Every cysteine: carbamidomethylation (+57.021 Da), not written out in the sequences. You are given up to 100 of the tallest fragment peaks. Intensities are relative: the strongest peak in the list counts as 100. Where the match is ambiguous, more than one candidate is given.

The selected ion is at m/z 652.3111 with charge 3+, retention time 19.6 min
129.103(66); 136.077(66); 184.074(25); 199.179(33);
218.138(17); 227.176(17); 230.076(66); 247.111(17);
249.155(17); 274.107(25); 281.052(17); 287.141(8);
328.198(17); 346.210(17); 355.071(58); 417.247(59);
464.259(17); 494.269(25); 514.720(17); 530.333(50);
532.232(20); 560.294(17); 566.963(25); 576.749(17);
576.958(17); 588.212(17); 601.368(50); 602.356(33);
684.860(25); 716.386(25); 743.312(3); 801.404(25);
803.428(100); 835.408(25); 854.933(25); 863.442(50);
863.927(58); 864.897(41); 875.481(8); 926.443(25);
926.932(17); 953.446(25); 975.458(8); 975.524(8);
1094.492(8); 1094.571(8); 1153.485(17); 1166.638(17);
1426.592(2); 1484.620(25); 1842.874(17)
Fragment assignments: 129.103 [y1-H2O]; 136.077 [imm(Y)]; 230.076 [b2]; 328.198 [y3-H2O]; 346.210 [y3]; 417.247 [y4]; 530.333 [y5]; 532.232 [b9-H2O(2+)]; 576.749 [b10(2+)]; 588.212 [b5]; 601.368 [y6]; 716.386 [y7]; 803.428 [y8]; 863.442 [y16(2+)]; 975.524 [y10]
Candidate peptides:
* NDGDWTKYTASDAIAQAK: firm
Modifications: none
Calculated mass: 1953.9068 Da
Bonds covered: 9 of 17
Observed mass: 1953.911 Da
Residues the ladder does not order: N1-D2, G3-W5, T6-Y8, T9-A10, Q16-K18

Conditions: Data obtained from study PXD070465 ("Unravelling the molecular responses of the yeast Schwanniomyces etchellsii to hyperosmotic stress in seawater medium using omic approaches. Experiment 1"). Sample details: organism: Schwanniomyces etchellsii; strain: CECT 11406; material: yeast cells. Digestion of the proteins employed trypsin. The experiment used TripleTOF 6600+ as its mass spectrometer.